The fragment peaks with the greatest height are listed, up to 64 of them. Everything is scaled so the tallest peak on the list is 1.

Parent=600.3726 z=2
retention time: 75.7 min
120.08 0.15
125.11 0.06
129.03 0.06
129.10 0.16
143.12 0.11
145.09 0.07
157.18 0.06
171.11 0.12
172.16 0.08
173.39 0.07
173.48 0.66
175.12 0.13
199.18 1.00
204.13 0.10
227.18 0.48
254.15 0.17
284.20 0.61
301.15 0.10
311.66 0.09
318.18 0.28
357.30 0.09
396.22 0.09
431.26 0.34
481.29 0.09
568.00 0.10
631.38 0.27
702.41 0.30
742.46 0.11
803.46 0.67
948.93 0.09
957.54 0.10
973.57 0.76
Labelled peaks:
  204.13 y2 +GK
  318.18 y3 +N
  431.26 y4 +L
  631.38 y6 +SI
  702.41 y7 +A
  803.46 y8 +T
  973.57 y10 +GL
  227.18 b2 +IL
  284.20 b3 +G
  129.10 y1-H2O
  301.15 y3-NH3
  199.18 a2
  143.12 internal LG-CO
  171.11 internal LG
Proposed sequence: ILGLTASILNGK
Certainty: 99%
Mods: none
Elemental formula: C54H98N14O16
Precursor error: +1.8 ppm
Intensity explained: 70%
Backbone bonds with an ion: 8 of 11
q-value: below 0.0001
Protein: Endoribonuclease Dicer (DICER1, Q9UPY3)
Protein's organism: Homo sapiens
Neutral mass: 1198.731 Da

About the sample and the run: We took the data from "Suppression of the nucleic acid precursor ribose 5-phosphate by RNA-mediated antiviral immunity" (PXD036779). Sampled organism(s): Homo sapiens. Conditions of this sample: strain: HEK293 (PKR suppressed); material: cells; time: 48 h after transfection; extract: GFP-Trap pull-down, tryptic digest. Proteolysis was carried out with trypsin. What were the spectra measured on? Orbitrap Fusion.